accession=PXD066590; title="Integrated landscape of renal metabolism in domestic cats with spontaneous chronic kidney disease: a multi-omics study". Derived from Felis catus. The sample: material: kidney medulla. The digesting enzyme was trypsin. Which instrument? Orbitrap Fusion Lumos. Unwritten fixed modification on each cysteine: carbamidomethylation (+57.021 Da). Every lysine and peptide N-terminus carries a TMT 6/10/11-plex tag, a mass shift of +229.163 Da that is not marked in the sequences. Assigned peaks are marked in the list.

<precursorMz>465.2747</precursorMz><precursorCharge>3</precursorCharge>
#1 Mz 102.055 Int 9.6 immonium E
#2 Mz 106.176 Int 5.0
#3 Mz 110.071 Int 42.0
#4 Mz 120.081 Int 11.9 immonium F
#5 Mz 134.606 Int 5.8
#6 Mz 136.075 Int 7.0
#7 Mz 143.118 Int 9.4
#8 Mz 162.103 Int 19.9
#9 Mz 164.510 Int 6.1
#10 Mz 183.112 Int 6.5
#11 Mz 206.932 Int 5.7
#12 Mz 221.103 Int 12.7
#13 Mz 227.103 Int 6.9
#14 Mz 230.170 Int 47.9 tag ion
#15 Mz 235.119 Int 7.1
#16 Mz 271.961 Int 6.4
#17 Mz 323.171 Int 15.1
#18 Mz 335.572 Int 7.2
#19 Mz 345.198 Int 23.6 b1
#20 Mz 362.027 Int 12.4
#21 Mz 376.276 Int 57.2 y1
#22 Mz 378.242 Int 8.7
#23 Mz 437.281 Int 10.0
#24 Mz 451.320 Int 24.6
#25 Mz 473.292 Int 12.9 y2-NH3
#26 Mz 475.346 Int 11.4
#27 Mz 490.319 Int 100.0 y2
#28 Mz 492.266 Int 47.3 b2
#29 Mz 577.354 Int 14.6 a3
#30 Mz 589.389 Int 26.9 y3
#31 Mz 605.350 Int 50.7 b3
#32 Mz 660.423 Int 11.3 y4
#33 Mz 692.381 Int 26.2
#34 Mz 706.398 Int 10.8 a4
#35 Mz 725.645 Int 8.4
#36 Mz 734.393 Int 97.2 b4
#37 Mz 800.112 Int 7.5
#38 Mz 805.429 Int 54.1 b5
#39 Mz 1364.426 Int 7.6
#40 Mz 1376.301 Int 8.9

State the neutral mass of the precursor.
By the relation M = (m/z − 1.00728) × 3, M is 1392.802 Da.

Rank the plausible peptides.
DFLEAVNK
Certainty: 0.99